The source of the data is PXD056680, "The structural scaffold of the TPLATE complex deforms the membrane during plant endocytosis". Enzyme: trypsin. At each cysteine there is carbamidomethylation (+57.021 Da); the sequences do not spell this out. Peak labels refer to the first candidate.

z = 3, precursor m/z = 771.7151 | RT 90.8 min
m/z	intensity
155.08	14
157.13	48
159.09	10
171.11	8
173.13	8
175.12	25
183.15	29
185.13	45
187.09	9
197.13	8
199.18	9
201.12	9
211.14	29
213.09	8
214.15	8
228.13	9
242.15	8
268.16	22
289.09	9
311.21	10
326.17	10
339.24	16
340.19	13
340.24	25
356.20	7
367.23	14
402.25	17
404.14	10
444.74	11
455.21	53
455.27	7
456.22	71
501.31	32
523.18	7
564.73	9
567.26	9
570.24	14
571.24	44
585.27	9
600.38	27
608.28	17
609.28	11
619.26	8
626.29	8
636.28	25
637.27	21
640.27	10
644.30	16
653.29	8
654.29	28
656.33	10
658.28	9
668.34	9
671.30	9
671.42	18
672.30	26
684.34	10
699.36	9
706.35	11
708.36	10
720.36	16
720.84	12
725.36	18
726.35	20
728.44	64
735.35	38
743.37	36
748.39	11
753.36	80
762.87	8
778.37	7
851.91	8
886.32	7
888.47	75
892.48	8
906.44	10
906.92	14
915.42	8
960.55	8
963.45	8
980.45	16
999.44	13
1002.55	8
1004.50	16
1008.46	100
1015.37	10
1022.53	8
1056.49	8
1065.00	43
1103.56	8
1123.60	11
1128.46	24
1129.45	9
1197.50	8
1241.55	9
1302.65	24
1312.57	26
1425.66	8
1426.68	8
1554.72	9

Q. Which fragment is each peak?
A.
  157.13 a2
  175.12 y1
  185.13 b2
  228.13 GAV internal
  289.09 CGA internal
  402.25 y3
  444.74 y8²⁺
  501.31 y4
  600.38 y5
  671.42 y6
  720.36 y13²⁺
  728.44 y7
  888.47 y8
  906.44 y16-H2O²⁺
  906.92 b17²⁺
  1008.46 y18²⁺
  1056.49 y19-NH3²⁺
  1065.00 y19²⁺
  1302.65 y12
  1312.57 b12
  1425.66 b13
  1554.72 y14

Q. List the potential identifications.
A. ALIGEQFDHGDEICGAVVNIR
Assignment confidence: 99%
Alternative assignments: none in contention

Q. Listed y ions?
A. y1, y3, y4, y5, y6, y7, y8, y12, y13, y14, y18 and y19.

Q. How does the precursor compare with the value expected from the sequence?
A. The error is +0.7 ppm relative to the theoretical m/z of 771.7146.